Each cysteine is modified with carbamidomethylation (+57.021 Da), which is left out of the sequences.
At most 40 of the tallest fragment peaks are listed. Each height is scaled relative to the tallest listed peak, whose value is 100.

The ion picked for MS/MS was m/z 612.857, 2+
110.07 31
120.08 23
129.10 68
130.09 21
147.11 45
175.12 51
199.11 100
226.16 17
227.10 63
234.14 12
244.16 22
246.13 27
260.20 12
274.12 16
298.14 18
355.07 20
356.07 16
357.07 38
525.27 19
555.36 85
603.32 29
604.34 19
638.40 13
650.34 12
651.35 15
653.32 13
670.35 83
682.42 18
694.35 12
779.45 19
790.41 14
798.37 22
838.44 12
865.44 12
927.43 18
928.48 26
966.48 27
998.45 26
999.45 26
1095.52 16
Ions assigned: 175.12 y(1), 555.36 y(5), 670.35 b(6), 838.44 b(8), 653.32 b(6)-NH3, 604.34 p-NH3^2+
Plausible peptides:
* RGVIEDPALVR (0.90)
Chemical formula: C53H93N17O16
Calculated mass: 1223.6986 Da
Backbone bonds with an ion: 3 of 10
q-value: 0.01
Residues whose order the peaks leave open: R1-D6, P7-A8, L9-V10

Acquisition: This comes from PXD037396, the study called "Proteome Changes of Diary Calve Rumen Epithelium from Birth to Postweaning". The sample was obtained from Bos taurus. Recorded for this sample: strain: Holstein; material: rumen epithelium. Digestion of the proteins employed trypsin. How were the spectra acquired? On Q Exactive HF, using HCD.